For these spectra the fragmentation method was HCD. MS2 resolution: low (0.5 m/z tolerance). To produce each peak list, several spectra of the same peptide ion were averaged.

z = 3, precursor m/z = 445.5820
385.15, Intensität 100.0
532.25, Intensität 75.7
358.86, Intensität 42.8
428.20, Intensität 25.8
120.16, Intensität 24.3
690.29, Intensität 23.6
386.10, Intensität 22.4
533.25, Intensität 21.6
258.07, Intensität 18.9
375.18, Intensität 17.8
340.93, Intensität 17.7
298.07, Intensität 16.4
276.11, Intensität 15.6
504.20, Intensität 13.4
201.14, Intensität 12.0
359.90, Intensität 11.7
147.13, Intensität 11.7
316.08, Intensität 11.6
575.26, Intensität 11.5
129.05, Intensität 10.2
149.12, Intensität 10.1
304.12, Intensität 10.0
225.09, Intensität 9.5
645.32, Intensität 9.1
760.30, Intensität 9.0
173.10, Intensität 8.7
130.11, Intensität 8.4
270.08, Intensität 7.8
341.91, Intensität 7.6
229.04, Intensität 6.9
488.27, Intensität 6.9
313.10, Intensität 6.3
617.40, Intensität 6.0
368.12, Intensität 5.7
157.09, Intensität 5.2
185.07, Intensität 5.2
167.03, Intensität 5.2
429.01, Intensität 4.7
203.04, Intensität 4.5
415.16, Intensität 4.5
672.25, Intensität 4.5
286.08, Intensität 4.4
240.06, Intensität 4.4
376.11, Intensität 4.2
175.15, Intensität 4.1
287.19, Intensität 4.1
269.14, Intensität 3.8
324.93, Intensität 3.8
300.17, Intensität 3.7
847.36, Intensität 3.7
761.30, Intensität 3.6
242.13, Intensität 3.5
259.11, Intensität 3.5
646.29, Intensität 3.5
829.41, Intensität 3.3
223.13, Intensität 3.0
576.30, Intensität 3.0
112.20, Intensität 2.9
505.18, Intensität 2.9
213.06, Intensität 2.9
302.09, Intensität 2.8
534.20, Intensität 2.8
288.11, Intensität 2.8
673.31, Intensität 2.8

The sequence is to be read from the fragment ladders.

Neutral precursor mass: 1333.724 Da, from m/z 445.5820 at charge 3+.

With water plus a proton (19.018) as the starting point, the y ladder from the C-terminus reads:
y1 147.13: +128.11 = K/Q
y2 276.11: +128.98 = E
y3 375.18: +99.07 = V
y4 488.27: +113.09 = L/I
y5 575.26: +86.99 = S
y6 690.29: +115.03 = D
Intact peptide (MH+) less the final y ion: 644.44 = an open gap

Reading the b ions from the N-terminus, with a proton (1.007) as the start:
b2 270.08: +269.07 = a gap that may be L/I + R (this step gives no order)
b3 385.15: +115.07 = D
b4 532.25: +147.10 = F
b5 645.32: +113.07 = L/I
b6 760.30: +114.98 = D
b7 847.36: +87.06 = S

These steps get as far as [269.07]DFLDSLVE(K/Q), leaving the gaps open. Read L as L or I.

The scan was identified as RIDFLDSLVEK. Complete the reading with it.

269.07 Da is RI, whose residues add up to 269.185.
Whole peptide: calculated 1333.724 Da, measured 1333.724.

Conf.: very strong
Annotation:
b3	385.15
b4	532.25
F immonium	120.16
y6	690.29
b3 13C	386.10
y2-H2O	258.07
y3	375.18
y2	276.11
a4	504.20
y1	147.13
y5	575.26
a1 or y1-H2O	129.05
b5	645.32
b6	760.30
b2	270.08
y4	488.27
b3-NH3	368.12
y3 13C	376.11
b7	847.36
b6 13C	761.30
a2	242.13
b5 13C	646.29
b7-H2O	829.41
y5 13C	576.30